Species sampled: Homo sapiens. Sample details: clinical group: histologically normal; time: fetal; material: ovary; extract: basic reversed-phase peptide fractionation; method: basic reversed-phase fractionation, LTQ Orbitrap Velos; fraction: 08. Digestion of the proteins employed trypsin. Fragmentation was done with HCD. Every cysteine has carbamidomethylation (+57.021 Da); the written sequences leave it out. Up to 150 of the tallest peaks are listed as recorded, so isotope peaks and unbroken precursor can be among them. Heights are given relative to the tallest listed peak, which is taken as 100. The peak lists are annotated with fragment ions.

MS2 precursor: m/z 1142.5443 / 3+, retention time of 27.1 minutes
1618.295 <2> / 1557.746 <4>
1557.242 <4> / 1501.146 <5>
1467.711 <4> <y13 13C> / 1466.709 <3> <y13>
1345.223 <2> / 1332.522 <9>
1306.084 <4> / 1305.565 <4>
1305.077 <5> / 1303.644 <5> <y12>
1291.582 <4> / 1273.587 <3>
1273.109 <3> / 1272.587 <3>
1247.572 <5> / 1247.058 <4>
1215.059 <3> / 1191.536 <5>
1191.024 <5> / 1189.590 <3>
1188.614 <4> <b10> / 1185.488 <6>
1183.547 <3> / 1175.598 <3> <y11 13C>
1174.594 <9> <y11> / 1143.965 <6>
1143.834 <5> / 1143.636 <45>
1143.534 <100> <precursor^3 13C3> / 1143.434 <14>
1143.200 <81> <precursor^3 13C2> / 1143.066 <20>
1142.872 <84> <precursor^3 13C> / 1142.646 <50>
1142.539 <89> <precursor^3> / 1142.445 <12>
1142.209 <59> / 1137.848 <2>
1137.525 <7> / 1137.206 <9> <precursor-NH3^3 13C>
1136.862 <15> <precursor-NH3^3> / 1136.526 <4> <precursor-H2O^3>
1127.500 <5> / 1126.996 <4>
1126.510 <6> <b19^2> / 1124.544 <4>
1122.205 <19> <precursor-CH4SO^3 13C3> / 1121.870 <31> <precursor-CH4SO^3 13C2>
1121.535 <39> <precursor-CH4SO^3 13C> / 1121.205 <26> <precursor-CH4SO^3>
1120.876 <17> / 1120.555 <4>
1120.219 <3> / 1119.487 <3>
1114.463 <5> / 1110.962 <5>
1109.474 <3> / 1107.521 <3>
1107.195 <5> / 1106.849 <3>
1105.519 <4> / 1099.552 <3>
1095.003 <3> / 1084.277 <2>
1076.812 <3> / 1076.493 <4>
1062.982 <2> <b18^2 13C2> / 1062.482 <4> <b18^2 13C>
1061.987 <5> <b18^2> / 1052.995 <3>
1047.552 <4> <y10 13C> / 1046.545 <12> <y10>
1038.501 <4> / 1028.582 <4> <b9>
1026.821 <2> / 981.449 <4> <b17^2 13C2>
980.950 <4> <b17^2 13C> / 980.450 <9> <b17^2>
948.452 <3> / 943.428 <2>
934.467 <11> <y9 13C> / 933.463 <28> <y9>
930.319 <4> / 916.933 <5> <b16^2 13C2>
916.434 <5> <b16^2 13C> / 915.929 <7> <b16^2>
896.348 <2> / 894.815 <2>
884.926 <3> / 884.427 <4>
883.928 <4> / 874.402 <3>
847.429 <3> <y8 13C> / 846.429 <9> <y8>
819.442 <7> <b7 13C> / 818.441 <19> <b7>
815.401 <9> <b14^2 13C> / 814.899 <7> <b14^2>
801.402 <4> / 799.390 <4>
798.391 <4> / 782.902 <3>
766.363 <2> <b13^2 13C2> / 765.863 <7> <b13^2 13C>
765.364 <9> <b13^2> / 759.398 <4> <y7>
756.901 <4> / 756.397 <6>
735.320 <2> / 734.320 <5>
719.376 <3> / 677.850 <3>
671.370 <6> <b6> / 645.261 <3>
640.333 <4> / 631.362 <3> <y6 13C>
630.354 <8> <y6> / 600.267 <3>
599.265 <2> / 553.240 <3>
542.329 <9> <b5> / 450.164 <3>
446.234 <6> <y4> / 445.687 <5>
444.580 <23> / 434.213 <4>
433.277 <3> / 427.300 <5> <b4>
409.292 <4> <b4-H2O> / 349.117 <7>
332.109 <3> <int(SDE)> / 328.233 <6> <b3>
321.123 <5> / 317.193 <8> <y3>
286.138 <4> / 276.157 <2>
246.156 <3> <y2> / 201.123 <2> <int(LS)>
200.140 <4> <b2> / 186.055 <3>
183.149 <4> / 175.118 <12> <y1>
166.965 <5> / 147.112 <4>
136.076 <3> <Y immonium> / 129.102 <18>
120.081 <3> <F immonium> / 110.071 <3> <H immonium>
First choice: KAKVDEFPLCGHM(+15.99)VSDEYEQLSSEALEAAR - 99%
Formula: C146H229N39O52S2
Precursor mass error: +5.7 ppm
Bonds covered: 23 of 29
Source protein: Large ribosomal subunit protein uL16 (RPL10, P27635)
Protein positions: 40-69
Observed mass: 3424.611 Da